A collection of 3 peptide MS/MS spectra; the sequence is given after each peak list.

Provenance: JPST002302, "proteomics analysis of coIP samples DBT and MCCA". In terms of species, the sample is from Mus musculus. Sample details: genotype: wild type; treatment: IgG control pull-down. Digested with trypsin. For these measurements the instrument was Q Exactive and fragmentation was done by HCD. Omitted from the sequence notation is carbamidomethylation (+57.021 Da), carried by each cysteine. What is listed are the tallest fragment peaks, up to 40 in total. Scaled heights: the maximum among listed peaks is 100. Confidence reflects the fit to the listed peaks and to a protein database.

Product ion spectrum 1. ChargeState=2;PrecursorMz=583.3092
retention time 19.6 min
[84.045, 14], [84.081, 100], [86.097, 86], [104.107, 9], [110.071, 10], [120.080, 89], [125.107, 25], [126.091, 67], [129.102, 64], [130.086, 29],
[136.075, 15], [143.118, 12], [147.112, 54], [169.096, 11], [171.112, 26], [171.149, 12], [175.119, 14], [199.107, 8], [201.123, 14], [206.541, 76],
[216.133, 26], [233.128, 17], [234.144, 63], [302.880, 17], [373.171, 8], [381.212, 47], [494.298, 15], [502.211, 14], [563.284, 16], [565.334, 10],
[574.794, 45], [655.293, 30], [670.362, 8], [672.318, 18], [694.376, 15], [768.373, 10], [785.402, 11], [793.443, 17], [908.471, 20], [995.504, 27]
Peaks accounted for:
147.11  y1 +K
234.14  y2 +S
381.21  y3 +F
494.30  y4 +I
565.33  y5 +A
694.38  y6 +E
793.44  y7 +V
908.47  y8 +D
995.50  y9 +S
171.11  b1 +[Acetyl]-K
373.17  b3 +SD
672.32  b6 +VEA
785.40  b7 +I
129.10  y1-H2O
130.09  y1-NH3
216.13  y2-H2O
655.29  b6-NH3
768.37  b7-NH3
143.12  a1
574.79  precursor-NH3^2
84.05  E-H2O immonium
84.08  K-NH3 immonium
86.10  L/I immonium
120.08  F immonium
Putative peptide: [Acetyl]-KSDVEAIFSK
Reliability: 0.95

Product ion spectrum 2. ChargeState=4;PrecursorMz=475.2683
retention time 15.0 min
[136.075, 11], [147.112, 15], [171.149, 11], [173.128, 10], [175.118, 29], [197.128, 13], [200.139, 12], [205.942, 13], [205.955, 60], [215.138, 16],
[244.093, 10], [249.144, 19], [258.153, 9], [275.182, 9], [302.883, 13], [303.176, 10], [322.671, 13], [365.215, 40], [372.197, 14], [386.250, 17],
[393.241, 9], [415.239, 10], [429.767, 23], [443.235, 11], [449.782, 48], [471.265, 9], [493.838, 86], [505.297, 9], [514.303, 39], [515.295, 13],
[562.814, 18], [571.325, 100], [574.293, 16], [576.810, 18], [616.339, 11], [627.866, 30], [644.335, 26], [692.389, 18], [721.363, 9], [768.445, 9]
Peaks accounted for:
175.12  y1 +R
303.18  y2 +Q
393.24  y6^2
449.78  y7^2 +L
514.30  y8^2 +E
571.33  y9^2 +N
627.87  y10^2 +I
692.39  y11^2 +E
258.15  b2 +RT
386.25  b3 +K
515.30  b4 +E
644.34  b5 +E
322.67  b5^2
768.45  y6-NH3
505.30  y8-H2O^2
562.81  y9-NH3^2
249.14  b4-H2O^2
616.34  a5
244.09  NE internal
Putative peptide: RTKEEINELNRVIQR
Reliability: 0.99

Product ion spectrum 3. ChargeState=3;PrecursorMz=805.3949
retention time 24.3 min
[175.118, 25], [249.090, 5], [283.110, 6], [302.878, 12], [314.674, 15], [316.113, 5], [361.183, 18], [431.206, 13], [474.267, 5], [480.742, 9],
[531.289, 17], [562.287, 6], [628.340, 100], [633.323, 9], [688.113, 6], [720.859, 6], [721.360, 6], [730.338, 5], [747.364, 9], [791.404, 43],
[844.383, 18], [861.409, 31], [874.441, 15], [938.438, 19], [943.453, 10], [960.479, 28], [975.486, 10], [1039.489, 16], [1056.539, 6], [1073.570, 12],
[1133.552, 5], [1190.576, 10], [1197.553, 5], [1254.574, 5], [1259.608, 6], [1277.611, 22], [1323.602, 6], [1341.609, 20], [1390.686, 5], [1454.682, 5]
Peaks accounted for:
175.12  y1 +R
361.18  y3 +AD
474.27  y4 +I
531.29  y5 +G
628.34  y6 +P
314.67  y6^2
791.40  y7 +Y
938.44  y8 +M[Oxidation]
1039.49  y9 +T
1197.55  y11 +GT
1254.57  y12 +G
1341.61  y13 +S
1454.68  y14 +L
562.29  b4
633.32  b5 +A
747.36  b6 +N
861.41  b7 +N
431.21  b7^2
960.48  b8 +V
480.74  b8^2
1073.57  b9 +L
874.44  y8-CH4SO
975.49  y9-CH4SO
1133.55  y11-CH4SO
1190.58  y12-CH4SO
1277.61  y13-CH4SO
1323.60  y13-H2O
1390.69  y14-CH4SO
730.34  b6-NH3
844.38  b7-NH3
943.45  b8-NH3
1056.54  b9-NH3
249.09  TM[Oxidation] internal
Putative peptide: [Acetyl]-KDLYANNVLSGGTTM[Oxidation]YPGIADR
Reliability: 0.95